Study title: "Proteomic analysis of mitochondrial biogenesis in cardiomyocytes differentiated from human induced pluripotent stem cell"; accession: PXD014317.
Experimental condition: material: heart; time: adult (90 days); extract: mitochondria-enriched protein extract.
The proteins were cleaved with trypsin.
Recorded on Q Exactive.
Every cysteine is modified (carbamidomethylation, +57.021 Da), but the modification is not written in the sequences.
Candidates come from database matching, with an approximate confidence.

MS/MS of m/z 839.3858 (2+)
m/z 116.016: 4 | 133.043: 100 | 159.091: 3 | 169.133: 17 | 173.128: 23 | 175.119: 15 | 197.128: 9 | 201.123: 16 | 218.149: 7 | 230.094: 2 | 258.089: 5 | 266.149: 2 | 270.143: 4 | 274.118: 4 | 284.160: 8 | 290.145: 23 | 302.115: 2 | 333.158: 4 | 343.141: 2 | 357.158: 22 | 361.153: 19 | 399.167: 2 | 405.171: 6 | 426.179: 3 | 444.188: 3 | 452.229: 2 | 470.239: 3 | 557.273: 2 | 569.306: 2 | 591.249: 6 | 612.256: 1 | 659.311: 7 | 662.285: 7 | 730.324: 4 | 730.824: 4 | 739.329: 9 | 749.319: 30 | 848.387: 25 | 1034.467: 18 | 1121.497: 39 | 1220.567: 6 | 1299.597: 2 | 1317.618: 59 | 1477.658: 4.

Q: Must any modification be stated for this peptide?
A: None.

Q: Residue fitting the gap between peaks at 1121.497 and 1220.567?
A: A difference of 99.070 is observed; it matches valine (V), residue mass 99.068.

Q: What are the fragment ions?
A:
133.043: imm C(cam)
159.091: imm W
169.133: internal PV-CO
173.128: a2
175.119: y1
197.128: internal PV
201.123: b2
230.094: internal CP-CO
258.089: internal CP
266.149: internal PVS-H2O
274.118: internal SW
284.160: internal PVS
290.145: y2
302.115: internal WD
333.158: a3
343.141: b3-H2O
357.158: internal CPV
361.153: b3
405.171: y3
444.188: internal CPVS
470.239: internal LCPV
557.273: b5
569.306: internal PVSWV
591.249: y4
659.311: y11(2+)
662.285: y5
730.324: y12-H2O(2+)
730.824: y12-H2O(2+)+i
739.329: y12(2+)
749.319: y6
848.387: y7
1034.467: y8
1121.497: y9
1220.567: y10
1299.597: y11-H2O
1317.618: y11
1477.658: y12

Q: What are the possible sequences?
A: SLCPVSWVSAWDDR, probability 99%

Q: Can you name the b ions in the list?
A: b2, b3 and b5.

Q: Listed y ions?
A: y1, y2, y3, y4, y5, y6, y7, y8, y9, y10, y11 and y12.

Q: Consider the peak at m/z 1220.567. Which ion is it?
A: At m/z 1220.567: y10, corresponding to the last 10 residues (VSWVSAWDDR), charge 1+.

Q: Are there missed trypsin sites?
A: The peptide contains none.